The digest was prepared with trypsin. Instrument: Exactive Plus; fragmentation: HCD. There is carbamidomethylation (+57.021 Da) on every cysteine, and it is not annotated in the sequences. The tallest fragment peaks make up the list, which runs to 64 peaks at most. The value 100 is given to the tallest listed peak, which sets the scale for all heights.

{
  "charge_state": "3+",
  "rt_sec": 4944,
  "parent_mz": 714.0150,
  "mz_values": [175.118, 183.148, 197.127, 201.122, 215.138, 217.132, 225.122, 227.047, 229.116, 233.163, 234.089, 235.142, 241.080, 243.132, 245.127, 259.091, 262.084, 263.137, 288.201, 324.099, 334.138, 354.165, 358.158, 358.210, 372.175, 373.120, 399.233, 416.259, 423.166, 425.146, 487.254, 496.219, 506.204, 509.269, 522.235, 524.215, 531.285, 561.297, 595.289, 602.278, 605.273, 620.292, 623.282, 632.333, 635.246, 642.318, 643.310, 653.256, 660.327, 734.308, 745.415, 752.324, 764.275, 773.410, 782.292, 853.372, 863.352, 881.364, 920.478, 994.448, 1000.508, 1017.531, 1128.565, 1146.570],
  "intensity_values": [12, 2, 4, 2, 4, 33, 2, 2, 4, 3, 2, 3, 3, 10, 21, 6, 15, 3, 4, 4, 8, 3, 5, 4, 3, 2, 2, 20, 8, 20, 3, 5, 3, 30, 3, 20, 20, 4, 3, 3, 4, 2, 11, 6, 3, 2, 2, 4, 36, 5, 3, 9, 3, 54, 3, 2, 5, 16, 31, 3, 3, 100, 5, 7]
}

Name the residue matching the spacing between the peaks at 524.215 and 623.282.
Delta = 99.067; match: valine (V) (residue mass 99.068).

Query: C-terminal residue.
That is arginine (R).

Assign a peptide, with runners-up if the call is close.
1. TCYVVEELEPFLEDQIR [99%]

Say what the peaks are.
y8 1017.531, y6 773.410, y5 660.327, int(PF-CO) 217.132, y7 920.478, y8^2 509.269, int(PF) 245.127, y4 531.285, y3 416.259, b3 425.146, b4 524.215, b7 881.364, b2 262.084, y1 175.118, b5 623.282, int(EL) 243.132, b6 752.324, int(CYV) 423.166, y9 1146.570, int(EE) 259.091, int(VEE) 358.158, b7-H2O 863.352, y9-H2O 1128.565, b6-H2O 734.308, a4 496.219, int(PFL) 358.210, y2 288.201, int(VE) 229.116, int(CY) 324.099, int(EL-CO) 215.138, b5-H2O 605.273, b4-H2O 506.204, int(YV) 263.137, int(EE-H2O) 241.080, int(EEL) 372.175, int(PFLED) 602.278, int(CYVV) 522.235, int(LEPF) 487.254, y8-NH3 1000.508, int(EEL-H2O) 354.165, b8 994.448, a5 595.289, int(YV-CO) 235.142, a7 853.372, int(EL-H2O) 225.122, int(VE-CO) 201.122, y5-H2O 642.318, a2 234.089, y3-NH3 399.233

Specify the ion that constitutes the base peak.
The identity of the m/z 1017.531 peak is y8: the last 8 residues (PFLEDQIR), charge 1+.

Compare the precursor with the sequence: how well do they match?
The calculated m/z comes out at 714.0138, for an error of +1.8 ppm.

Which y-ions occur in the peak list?
y1, y2, y3, y4, y5, y6, y7, y8 and y9.